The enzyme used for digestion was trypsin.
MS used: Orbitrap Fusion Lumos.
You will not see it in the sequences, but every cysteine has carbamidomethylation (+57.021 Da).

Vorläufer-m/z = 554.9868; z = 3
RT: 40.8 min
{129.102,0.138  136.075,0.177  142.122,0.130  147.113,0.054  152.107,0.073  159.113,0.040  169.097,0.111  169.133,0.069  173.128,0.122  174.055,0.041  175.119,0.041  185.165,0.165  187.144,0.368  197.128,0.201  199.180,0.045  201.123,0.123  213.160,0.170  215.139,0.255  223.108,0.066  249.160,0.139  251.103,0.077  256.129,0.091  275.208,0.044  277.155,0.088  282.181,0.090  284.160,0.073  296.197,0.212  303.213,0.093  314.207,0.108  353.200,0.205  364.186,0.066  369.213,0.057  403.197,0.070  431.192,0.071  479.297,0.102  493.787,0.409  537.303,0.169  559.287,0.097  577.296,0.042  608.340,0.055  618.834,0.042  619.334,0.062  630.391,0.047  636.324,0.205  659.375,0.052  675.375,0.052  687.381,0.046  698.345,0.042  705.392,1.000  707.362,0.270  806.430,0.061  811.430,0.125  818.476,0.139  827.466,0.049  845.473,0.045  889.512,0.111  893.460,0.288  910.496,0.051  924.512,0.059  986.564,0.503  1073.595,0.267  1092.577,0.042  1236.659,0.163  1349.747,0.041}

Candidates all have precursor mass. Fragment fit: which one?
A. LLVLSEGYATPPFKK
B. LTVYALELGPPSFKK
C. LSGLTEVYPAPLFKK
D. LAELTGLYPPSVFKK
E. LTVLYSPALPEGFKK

Option E.

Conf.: high, 99%
Fragment matches:
129.10,y1-H2O
136.08,imm(Y)
147.11,y1
169.10,int. PA
173.13,int. TV-CO
185.17,int. VL-CO
187.14,a2
197.13,b2-H2O
201.12,int. TV
213.16,int. VL
215.14,b2
223.11,int. YS-CO
249.16,int. LY-CO
251.10,int. YS
256.13,int. SPA
275.21,y2
277.16,int. LY
282.18,int. PAL
296.20,b3-H2O
314.21,b3
353.20,y6++
364.19,int. LYS
369.21,int. SPAL
431.19,int. PEGF
479.30,y4
493.79,y9++
537.30,y10++
559.29,int. PEGFK
608.34,y5
618.83,y11++
619.33,y11++ M+1
659.38,b6-H2O
675.38,y12++
687.38,y6-H2O
705.39,y6
818.48,y7
827.47,b8-H2O
845.47,b8
889.51,y8
986.56,y9
1073.60,y10
1236.66,y11
1349.75,y12